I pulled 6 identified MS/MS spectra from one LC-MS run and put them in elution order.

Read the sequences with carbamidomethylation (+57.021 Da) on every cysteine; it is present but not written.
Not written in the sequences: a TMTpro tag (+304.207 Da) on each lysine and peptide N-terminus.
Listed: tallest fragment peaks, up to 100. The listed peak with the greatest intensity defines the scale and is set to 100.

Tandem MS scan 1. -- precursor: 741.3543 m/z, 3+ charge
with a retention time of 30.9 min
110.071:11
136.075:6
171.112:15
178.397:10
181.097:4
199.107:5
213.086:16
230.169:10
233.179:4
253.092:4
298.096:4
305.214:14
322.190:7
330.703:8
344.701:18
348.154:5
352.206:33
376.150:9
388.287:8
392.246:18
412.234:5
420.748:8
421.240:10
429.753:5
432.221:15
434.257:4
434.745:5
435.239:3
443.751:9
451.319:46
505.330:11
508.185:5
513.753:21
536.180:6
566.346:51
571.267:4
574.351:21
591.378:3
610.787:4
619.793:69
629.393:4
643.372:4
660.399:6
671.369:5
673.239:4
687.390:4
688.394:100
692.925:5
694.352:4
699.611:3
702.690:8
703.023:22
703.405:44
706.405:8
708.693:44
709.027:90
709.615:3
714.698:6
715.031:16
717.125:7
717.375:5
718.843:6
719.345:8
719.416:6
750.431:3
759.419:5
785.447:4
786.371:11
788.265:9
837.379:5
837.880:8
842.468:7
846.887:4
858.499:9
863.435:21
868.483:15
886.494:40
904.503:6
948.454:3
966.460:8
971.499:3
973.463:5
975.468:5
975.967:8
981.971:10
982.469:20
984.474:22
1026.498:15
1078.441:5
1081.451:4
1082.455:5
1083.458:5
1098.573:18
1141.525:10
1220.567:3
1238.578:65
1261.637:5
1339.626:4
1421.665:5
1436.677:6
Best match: SLS[+79.9663]NPTPDYCHDK
P(correct): 99%
Alternative assignments: n/a
Peak annotations:
- y1, 451.32
- y2, 566.35
- y3, 703.41
- y3++, 352.21
- y4, 863.44
- y4++, 432.22
- y5, 1026.50
- y5++, 513.75
- y6, 1141.53
- y6++, 571.27
- y7, 1238.58
- y7++, 619.79
- y8, 1339.63
- y9, 1436.68
- y9++, 718.84
- b1, 392.25
- b2, 505.33
- b4, 786.37
- b6, 984.47
- y7-H2O, 1220.57
- y7-H2O++, 610.79
- b3-H3PO4, 574.35
- b4-H3PO4, 688.39
- b5-H3PO4, 785.45
- b6-H3PO4, 886.49
- b6-H2O, 966.46
- b8-H3PO4, 1098.57
- b9-H3PO4, 1261.64
- b10-H3PO4, 1421.67
- b12-H3PO4++, 837.38
- precursor-H3PO4+++, 708.69
- internal PT-CO, 171.11
- internal PT-H2O, 181.10
- internal PT, 199.11
- internal PD, 213.09
- internal HD, 253.09
- internal CH, 298.10
- internal PDY, 376.15
- internal PDYC, 536.18
- internal PDYCH, 673.24
- internal PDYCHD, 788.27
- imm H, 110.07
- imm Y, 136.08
- intact tag, 305.21
- precursor-H3PO4+++ iso1, 709.03
- y9++ iso1, 719.35
- b12-H3PO4++ iso1, 837.88

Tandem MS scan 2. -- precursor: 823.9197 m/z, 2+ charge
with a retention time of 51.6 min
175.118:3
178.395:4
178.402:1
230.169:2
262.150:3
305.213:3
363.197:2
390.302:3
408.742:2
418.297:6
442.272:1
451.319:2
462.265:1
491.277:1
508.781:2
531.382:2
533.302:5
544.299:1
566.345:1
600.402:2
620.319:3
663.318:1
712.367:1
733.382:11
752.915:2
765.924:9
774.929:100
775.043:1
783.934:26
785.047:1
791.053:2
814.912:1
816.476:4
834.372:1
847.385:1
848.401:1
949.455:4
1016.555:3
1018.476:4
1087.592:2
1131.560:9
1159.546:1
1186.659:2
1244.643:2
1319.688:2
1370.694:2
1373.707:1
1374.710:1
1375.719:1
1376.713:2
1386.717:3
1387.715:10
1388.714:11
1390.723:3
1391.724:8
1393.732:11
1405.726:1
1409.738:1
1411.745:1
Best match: LLS[+79.9663]TDAEAVSTR
P(correct): 98%
Alternative assignments: n/a
Peak annotations:
- y1, 175.12
- y3, 363.20
- y4, 462.27
- y5, 533.30
- y7, 733.38
- y8, 848.40
- y9, 949.46
- b1, 418.30
- b2, 531.38
- y10-H3PO4, 1018.48
- y11-H3PO4, 1131.56
- b3-H3PO4, 600.40
- b5-H3PO4, 816.48
- b7-H3PO4, 1016.56
- b8-H3PO4, 1087.59
- b9-H3PO4, 1186.66
- a1, 390.30
- precursor-H3PO4++, 774.93
- precursor-H2O++, 814.91
- intact tag, 305.21

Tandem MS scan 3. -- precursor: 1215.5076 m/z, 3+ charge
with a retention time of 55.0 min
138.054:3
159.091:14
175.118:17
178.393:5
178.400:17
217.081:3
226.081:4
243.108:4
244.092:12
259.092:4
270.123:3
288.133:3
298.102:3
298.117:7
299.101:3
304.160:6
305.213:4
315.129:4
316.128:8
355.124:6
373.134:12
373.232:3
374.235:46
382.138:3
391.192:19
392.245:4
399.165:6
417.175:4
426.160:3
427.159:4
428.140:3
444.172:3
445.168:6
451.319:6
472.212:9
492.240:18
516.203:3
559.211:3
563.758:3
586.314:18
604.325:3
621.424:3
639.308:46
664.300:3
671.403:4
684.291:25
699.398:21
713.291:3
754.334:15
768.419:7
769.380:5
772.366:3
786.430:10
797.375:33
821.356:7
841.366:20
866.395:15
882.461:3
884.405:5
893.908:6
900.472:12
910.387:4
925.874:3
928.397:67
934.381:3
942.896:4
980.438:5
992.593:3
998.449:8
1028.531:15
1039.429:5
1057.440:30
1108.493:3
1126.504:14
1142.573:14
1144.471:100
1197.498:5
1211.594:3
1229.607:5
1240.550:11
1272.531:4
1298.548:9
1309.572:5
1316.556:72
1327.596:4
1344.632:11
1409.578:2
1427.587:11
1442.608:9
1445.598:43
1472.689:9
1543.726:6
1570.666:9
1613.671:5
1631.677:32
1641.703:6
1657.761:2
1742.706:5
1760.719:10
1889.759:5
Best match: S[+79.9663]PDLSNQNSDQANEEWETASESSDFTSER
P(correct): 99%
Alternative assignments: n/a
Peak annotations:
- y1, 175.12
- y2, 304.16
- y3, 391.19
- y4, 492.24
- y5, 639.31
- y6, 754.33
- y7, 841.37
- y8, 928.40
- y9, 1057.44
- y10, 1144.47
- y12, 1316.56
- y13, 1445.60
- y14, 1631.68
- y15, 1760.72
- y16, 1889.76
- b1, 472.21
- b3, 684.29
- b4, 797.38
- b5, 884.41
- b6, 998.45
- b7, 1126.50
- b8, 1240.55
- b10, 1442.61
- b11, 1570.67
- b12, 1641.70
- y8-H2O, 910.39
- y9-H2O, 1039.43
- y11-H2O, 1197.50
- y12-H2O, 1298.55
- y13-H2O, 1427.59
- y14-H2O, 1613.67
- y15-H2O, 1742.71
- b3-H3PO4, 586.31
- b4-H3PO4, 699.40
- b5-H3PO4, 786.43
- b5-H2O, 866.40
- b6-H3PO4, 900.47
- b6-H2O, 980.44
- b7-H3PO4, 1028.53
- b7-H2O, 1108.49
- b8-H3PO4, 1142.57
- b9-H3PO4, 1229.61
- b9-H2O, 1309.57
- b10-H3PO4, 1344.63
- b11-H3PO4, 1472.69
- b12-H3PO4, 1543.73
- b13-H3PO4, 1657.76
- a4, 769.38
- internal SE, 217.08
- internal NQ, 243.11
- internal DQ, 244.09
- internal EE, 259.09
- internal EW-CO, 288.13
- internal EW-H2O, 298.12
- internal DQA, 315.13
- internal EW, 316.13
- internal NEE-H2O, 355.12
- internal NEE, 373.13
- internal WET-H2O, 399.17
- internal WET, 417.18
- internal EEW-H2O, 427.16
- internal ANEE, 444.17
- internal EEW, 445.17
- internal NEEW, 559.21
- imm W, 159.09
- intact tag, 305.21

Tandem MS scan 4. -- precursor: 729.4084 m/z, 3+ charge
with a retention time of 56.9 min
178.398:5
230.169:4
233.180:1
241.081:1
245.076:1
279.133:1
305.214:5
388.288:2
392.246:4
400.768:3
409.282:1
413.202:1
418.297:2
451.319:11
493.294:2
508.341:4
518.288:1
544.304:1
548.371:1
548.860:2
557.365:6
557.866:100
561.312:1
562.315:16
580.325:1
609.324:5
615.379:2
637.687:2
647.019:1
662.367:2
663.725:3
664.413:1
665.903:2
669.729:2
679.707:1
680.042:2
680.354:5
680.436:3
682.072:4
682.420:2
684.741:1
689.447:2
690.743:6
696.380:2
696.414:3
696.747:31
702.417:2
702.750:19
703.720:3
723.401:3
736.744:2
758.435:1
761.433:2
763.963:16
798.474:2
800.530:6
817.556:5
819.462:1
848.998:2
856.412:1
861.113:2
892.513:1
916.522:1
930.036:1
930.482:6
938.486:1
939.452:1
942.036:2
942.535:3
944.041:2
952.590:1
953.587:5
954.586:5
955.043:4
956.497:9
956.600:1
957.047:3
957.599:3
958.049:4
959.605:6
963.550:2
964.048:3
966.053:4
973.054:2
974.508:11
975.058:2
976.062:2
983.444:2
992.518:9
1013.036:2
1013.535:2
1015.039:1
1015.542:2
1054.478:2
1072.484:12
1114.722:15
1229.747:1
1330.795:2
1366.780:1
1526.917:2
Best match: STS[+79.9663]PVTDPSIPIRK
P(correct): 99%
Alternative assignments: n/a
Peak annotations:
- y1, 451.32
- y4, 817.56
- y4++, 409.28
- y7, 1114.72
- y7++, 557.87
- y8, 1229.75
- y8++, 615.38
- y9, 1330.80
- y9++, 665.90
- y11, 1526.92
- y11++, 763.96
- b1, 392.25
- b2, 493.29
- b5, 856.41
- b7, 1072.48
- y4-NH3, 800.53
- y4-NH3++, 400.77
- y7-H2O++, 548.86
- y12-H3PO4++, 798.47
- y13-H3PO4++, 849.00
- b3-H3PO4, 562.32
- b5-H3PO4, 758.44
- b6-H2O, 939.45
- b7-H3PO4, 974.51
- b7-H2O, 1054.48
- b13-H3PO4++, 819.46
- precursor-H3PO4+++, 696.75
- precursor-H2O+++, 723.40
- internal PVTD, 413.20
- internal PSIPIR, 664.41
- intact tag, 305.21

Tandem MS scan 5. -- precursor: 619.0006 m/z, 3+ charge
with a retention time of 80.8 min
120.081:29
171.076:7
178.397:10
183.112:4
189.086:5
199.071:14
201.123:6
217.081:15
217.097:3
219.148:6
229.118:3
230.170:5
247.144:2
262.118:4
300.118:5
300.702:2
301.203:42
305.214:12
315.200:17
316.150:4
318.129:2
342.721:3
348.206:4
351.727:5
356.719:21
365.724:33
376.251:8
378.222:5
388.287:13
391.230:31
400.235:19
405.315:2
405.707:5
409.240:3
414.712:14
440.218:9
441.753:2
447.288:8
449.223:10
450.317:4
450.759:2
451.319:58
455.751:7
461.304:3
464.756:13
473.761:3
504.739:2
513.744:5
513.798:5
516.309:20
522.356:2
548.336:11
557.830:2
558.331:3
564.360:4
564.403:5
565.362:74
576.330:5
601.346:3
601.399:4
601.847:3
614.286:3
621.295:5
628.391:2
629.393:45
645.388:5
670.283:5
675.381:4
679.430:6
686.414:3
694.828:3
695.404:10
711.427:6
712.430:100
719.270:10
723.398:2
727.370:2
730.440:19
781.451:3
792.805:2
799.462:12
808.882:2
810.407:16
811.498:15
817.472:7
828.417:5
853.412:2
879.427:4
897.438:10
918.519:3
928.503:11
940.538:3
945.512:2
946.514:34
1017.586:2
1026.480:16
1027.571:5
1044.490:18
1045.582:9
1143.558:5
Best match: AAS[+79.9663]ITSEVFNK
P(correct): 99%
Alternative assignments: n/a
Peak annotations:
- y1, 451.32
- y2, 565.36
- y3, 712.43
- y3++, 356.72
- y4, 811.50
- y5, 940.54
- y6, 1027.57
- b1, 376.25
- b2, 447.29
- b3, 614.29
- b4, 727.37
- b5, 828.42
- b7, 1044.49
- b8, 1143.56
- y2-NH3, 548.34
- y3-NH3, 695.40
- y3-NH3++, 348.21
- b3-H3PO4, 516.31
- b4-H3PO4, 629.39
- b5-H3PO4, 730.44
- b5-H2O, 810.41
- b6-H3PO4, 817.47
- b6-H2O, 897.44
- b7-H3PO4, 946.51
- b7-H2O, 1026.48
- b8-H3PO4, 1045.58
- internal TS-H2O, 171.08
- internal TS, 189.09
- internal SE-H2O, 199.07
- internal EV-CO, 201.12
- internal SE, 217.08
- internal VF-CO, 219.15
- internal EV, 229.12
- internal VF, 247.14
- internal FN, 262.12
- internal TSE-H2O, 300.12
- internal SEV, 316.15
- internal TSE, 318.13
- imm F, 120.08
- intact tag, 305.21

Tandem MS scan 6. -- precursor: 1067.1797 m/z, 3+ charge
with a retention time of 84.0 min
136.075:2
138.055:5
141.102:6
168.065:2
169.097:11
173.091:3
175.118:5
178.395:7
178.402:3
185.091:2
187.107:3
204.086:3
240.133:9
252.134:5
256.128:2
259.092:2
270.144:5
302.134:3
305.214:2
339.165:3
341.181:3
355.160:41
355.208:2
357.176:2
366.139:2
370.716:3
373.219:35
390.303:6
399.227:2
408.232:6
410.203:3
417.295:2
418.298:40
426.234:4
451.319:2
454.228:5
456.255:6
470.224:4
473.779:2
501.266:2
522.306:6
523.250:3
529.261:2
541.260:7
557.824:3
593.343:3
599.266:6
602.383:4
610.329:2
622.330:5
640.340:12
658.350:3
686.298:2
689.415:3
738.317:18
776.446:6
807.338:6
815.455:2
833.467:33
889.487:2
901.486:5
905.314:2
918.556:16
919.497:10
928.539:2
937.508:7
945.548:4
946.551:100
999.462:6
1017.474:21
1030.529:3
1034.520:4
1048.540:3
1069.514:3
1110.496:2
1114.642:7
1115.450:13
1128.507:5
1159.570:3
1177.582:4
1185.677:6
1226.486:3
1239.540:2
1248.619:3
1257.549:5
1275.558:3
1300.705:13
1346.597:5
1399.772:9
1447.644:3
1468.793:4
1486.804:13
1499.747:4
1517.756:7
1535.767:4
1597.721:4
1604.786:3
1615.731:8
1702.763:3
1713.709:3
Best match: LPSSSGLPAADVSPATAEEPLS[+79.9663]PST[+79.9663]PTR
P(correct): 95%
Alternative assignments: n/a
Peak annotations:
- y1, 175.12
- y3, 373.22
- y6, 738.32
- y7, 905.31
- y9, 1115.45
- y15, 1713.71
- b1, 418.30
- b3, 602.38
- b4, 689.42
- b5, 776.45
- b6, 833.47
- b7, 946.55
- b9, 1114.64
- b10, 1185.68
- b11, 1300.71
- b12, 1399.77
- b13, 1486.80
- y3-H2O, 355.21
- y4-H3PO4, 456.26
- y6-H3PO4, 640.34
- y7-H3PO4, 807.34
- y9-H3PO4, 1017.47
- y10-H2O, 1226.49
- y11-H3PO4, 1275.56
- y12-H3PO4, 1346.60
- y13-H3PO4, 1447.64
- y15-H3PO4, 1615.73
- y16-H3PO4, 1702.76
- b6-H2O, 815.46
- b7-H2O, 928.54
- b13-H2O, 1468.79
- a1, 390.30
- a7, 918.56
- precursor-H3PO4+++, 1034.52
- internal PA-CO, 141.10
- internal PA, 169.10
- internal AT, 173.09
- internal PS, 185.09
- internal VS, 187.11
- internal PAA, 240.13
- internal PAT-H2O, 252.13
- internal SPA, 256.13
- internal EE, 259.09
- internal PAT, 270.14
- internal DVS, 302.13
- internal PATA, 341.18
- internal PAAD, 355.16
- internal AADV, 357.18
- internal PAADV, 454.23
- internal PATAE, 470.22
- internal PSSSGL, 529.26
- internal PAADVS, 541.26
- internal PATAEE, 599.27
- intact tag, 305.21

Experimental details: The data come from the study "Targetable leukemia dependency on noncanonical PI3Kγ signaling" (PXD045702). Species of origin: Homo sapiens. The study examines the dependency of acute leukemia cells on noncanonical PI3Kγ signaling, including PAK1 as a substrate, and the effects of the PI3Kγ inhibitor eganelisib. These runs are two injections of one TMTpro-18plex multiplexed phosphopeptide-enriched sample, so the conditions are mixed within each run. The sample: extract: phosphopeptide enrichment (Fe-NTA). For digestion, trypsin was used. MS/MS on Orbitrap Fusion Lumos, fragmentation by HCD.